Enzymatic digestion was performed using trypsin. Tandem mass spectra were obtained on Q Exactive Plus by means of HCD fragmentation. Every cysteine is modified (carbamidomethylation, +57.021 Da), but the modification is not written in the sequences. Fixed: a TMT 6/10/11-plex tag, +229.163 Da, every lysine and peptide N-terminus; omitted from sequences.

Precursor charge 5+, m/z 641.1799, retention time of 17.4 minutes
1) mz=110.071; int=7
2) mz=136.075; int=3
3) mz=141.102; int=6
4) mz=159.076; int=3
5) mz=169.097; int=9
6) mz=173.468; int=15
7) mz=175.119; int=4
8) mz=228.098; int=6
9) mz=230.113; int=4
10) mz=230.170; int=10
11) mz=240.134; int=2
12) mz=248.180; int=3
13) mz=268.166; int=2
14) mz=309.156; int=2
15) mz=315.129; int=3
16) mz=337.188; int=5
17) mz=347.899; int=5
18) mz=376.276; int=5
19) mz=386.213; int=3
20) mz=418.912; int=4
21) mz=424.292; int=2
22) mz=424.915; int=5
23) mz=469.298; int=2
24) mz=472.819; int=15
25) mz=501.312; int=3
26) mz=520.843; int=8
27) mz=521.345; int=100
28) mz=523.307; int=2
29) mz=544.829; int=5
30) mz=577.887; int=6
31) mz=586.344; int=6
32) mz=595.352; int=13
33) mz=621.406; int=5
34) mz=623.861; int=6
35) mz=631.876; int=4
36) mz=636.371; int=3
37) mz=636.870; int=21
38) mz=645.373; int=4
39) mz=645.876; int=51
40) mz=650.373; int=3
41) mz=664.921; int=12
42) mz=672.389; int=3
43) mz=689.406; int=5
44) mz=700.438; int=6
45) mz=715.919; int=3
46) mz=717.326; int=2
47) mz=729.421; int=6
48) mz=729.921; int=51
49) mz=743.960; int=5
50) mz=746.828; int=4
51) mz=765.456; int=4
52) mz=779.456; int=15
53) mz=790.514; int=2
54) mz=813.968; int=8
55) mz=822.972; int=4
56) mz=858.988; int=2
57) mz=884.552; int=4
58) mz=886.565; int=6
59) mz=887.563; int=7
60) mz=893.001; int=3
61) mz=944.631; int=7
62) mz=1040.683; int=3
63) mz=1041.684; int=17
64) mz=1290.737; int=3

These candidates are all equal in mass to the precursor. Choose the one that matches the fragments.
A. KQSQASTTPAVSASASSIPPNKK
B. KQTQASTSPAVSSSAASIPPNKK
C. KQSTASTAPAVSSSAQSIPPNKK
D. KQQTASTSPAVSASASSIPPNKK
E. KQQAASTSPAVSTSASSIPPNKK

Option A: KQSQASTTPAVSASASSIPPNKK. Matched b and y ions by option: 20 for A, 14 for B, 9 for C, 17 for D and 12 for E.

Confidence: 99%
Peak labels:
y5²⁺ 521.35
b10²⁺ 729.92
b8²⁺ 645.88
b8-H2O²⁺ 636.87
y5 1041.68
b11²⁺ 779.46
y4²⁺ 472.82
b7²⁺ 595.35
y8²⁺ 664.92
whole tag 230.17
int. PA 169.10
b12-H2O²⁺ 813.97
y4 944.63
int. PA-CO 141.10
y9²⁺ 700.44
y6²⁺ 577.89
b7-H2O²⁺ 586.34
y1 376.28
y7²⁺ 621.41
b6²⁺ 544.83
y5³⁺ 347.90
y10²⁺ 743.96
int. ASA 230.11
b12²⁺ 822.97
int. AS 159.08
b8 1290.74
b14-H2O²⁺ 893.00
b5²⁺ 501.31
int. PAV 268.17
y3²⁺ 424.29
int. PPN 309.16